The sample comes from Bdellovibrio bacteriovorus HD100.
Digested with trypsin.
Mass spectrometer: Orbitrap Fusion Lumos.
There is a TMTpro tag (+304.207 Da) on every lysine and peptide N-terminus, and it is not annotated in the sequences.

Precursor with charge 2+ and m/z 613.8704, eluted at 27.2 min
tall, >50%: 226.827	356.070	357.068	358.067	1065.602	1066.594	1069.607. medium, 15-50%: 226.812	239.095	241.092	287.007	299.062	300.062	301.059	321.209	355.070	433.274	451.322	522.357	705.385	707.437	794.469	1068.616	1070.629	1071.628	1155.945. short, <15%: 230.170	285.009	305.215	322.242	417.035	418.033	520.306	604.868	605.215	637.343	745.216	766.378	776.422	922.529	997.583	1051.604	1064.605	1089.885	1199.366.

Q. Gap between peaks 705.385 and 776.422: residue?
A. The gap comes to 71.037. The residue that fits is alanine (A), residue mass 71.037.

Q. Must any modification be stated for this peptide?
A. No modification to report.

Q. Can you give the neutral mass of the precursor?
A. 1225.726 Da = 2 × (m/z − 1.00728).

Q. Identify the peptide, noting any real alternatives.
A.
1. AGSQGAK [probable]

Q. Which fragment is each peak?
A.
m/z 451.32: y1 +K
m/z 522.36: y2 +A
m/z 707.44: y4 +QG
m/z 794.47: y5 +S
m/z 433.27: b2 +AG
m/z 520.31: b3 +S
m/z 705.39: b5 +QG
m/z 776.42: b6 +A
m/z 604.87: parent-H2O++
m/z 305.22: cleaved tag

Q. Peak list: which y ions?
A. y1, y2, y4 and y5.

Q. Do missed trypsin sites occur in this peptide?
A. Count: 0.

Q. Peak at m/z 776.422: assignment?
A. Peak at m/z 776.422, assigned b6: the first 6 residues (AGSQGA), charge 1+.

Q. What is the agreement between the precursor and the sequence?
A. The mass error is -1.1 ppm, as the calculated m/z is 613.8711.